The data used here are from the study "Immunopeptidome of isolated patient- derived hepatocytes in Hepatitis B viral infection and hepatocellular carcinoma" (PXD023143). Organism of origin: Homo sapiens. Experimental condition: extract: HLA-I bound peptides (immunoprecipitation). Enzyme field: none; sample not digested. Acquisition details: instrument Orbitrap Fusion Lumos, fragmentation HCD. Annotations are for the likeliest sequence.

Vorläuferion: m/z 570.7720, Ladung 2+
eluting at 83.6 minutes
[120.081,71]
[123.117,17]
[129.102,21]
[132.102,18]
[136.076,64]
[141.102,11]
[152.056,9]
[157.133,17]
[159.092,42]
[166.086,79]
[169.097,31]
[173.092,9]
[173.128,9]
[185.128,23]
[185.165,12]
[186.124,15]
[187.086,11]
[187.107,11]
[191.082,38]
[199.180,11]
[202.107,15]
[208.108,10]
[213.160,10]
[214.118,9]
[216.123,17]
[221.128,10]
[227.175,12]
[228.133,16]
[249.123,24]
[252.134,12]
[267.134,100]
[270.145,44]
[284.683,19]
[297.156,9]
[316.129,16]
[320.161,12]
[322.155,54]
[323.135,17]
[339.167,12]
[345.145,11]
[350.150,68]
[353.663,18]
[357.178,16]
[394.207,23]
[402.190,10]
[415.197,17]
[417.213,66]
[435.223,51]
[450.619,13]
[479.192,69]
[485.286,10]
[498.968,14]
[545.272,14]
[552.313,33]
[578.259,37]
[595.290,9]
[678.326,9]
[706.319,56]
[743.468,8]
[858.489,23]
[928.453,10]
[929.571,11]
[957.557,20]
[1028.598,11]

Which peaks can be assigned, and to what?
- y2, 267.134
- y1, 166.086
- F immonium, 120.081
- b3, 479.192
- b2, 350.150
- y4-18, 417.213
- Y immonium, 136.076
- b5, 706.319
- a2, 322.155
- y4, 435.223
- PAT internal, 270.145
- W immonium, 159.092
- b4, 578.259
- PA internal, 169.097
- y2-18, 249.123
- WEV internal, 415.197
- WE internal, 316.129
- VQ internal, 228.133
- EVQ internal, 357.178
- y5-18, 545.272
- EVQ-18 internal, 339.167
- PAT-18 internal, 252.134
- y3-18, 320.161
- PA-28 internal, 141.102
- QPA internal, 297.156
- AT internal, 173.092
- a5, 678.326

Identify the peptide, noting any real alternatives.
{"YWEVQPATF": "almost certain"}

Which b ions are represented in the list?
b2, b3, b4 and b5.

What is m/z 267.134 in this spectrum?
Identity of m/z 267.134: y2 - the last 2 residues (TF), charge 1+.

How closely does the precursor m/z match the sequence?
With a calculated m/z of 570.7717, the error comes to +0.6 ppm.